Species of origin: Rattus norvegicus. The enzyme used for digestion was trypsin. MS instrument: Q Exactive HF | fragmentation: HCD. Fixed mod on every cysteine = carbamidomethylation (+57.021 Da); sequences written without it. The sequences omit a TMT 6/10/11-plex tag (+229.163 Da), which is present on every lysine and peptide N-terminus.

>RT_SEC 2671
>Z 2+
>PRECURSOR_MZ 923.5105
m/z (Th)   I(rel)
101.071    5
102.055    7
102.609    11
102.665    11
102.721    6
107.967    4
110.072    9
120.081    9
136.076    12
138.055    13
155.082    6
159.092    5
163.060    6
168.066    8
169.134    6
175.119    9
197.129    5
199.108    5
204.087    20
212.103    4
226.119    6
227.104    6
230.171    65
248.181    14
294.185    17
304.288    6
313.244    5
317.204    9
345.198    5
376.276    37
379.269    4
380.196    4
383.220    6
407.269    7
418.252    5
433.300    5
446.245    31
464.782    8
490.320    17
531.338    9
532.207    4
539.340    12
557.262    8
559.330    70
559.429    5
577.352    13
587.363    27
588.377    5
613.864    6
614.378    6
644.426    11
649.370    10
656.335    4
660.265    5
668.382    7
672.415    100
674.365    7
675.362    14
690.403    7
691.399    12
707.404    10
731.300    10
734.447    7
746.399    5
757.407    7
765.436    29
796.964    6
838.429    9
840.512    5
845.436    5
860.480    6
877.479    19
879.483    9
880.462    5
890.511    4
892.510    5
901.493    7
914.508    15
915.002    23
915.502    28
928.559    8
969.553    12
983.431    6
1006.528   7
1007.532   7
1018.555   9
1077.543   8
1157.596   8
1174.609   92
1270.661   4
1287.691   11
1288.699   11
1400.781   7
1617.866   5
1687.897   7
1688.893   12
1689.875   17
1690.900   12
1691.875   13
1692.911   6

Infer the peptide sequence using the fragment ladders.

Charge 2+ and m/z 923.5105 put the neutral mass of the precursor at 1845.006 Da.

Start at 19.018 (water plus a proton) and follow the y series from the C-terminus:
y1 376.276: +357.258 = K(+229.16)
y2 490.320: +114.044 = N
y3 577.352: +87.032 = S
y4 691.399: +114.047 = N
y5 877.479: +186.080 = W
y6 1006.528: +129.049 = E
y8 1174.609: +168.081 = perhaps A + P (order unknown)
y9 1287.691: +113.082 = L/I
y10 1400.781: +113.090 = L/I
Last y ion to whole peptide (MH+): 445.23 = perhaps D + T, or E + S, after taking off the terminal +229.16 (order unknown)

b fragments, read from the N-terminus, starting with one proton (1.007):
b1 317.204: +316.197 = S with the terminal +229.16
b2 446.245: +129.041 = E
b3 559.330: +113.085 = L/I
b4 672.415: +113.085 = L/I
b6 840.512: +168.097 = perhaps A + P (order unknown)
b7 969.553: +129.041 = E

From these steps alone: SELL{168.097}EWNSNK. Mass does not tell L from I, so L stands for either.

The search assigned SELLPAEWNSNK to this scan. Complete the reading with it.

The gap of 168.097 is PA, calculated 168.090.
Whole peptide: calculated 1845.004 Da, measured 1845.006.

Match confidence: very strong, 99%
Annotation: 102.055 = E immonium; 159.092 = W immonium; 230.171 = whole tag; 317.204 = b1; 376.276 = y1; 418.252 = a2; 446.245 = b2; 490.320 = y2; 531.338 = a3; 559.330 = b3; 577.352 = y3; 672.415 = b4; 674.365 = y4-17; 691.399 = y4; 840.512 = b6; 877.479 = y5; 914.508 = p-18^2+; 915.002 = p-17^2+; 915.502 = p-17^2+ 13C; 969.553 = b7; 1006.528 = y6; 1007.532 = y6 13C; 1077.543 = y7; 1157.596 = y8-17; 1174.609 = y8; 1270.661 = y9-17; 1287.691 = y9; 1288.699 = y9 13C; 1400.781 = y10